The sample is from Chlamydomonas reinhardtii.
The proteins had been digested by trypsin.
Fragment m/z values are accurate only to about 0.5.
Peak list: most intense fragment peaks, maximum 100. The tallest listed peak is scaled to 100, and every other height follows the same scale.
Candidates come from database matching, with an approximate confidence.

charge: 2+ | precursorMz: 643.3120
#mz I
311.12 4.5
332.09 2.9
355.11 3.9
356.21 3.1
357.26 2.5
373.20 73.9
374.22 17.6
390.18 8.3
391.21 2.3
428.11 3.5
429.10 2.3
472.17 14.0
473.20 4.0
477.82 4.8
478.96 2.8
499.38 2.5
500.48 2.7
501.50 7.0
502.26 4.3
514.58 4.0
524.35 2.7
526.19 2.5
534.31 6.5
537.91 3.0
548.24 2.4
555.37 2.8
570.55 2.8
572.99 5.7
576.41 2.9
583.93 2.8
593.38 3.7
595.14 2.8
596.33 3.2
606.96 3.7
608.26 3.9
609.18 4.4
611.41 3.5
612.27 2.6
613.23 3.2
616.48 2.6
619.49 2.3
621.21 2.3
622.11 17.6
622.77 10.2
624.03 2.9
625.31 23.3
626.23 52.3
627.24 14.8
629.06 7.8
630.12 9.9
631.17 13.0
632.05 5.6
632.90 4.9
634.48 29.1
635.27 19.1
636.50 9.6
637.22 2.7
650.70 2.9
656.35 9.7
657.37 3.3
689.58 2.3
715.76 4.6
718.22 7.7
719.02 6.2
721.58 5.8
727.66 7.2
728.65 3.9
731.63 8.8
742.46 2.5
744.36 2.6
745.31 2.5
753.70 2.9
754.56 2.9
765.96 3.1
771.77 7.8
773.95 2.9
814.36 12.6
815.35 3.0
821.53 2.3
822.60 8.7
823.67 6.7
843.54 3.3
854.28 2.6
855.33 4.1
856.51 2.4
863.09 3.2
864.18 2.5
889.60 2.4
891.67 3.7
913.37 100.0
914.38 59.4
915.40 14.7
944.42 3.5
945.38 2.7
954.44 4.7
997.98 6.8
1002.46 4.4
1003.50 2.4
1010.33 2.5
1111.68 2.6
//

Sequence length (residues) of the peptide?
A total of 10 residues.

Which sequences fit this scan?
SRIDYYDPTR, confident

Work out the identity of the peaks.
{"b7": 913.37, "y3": 373.20, "b7 isotope": 914.38, "parent-18^2": 634.48, "y3 isotope": 374.22, "b4": 472.17, "y6": 814.36, "b4 isotope": 473.20, "y6 isotope": 815.35, "b8": 1010.33}

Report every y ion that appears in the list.
y3 and y6.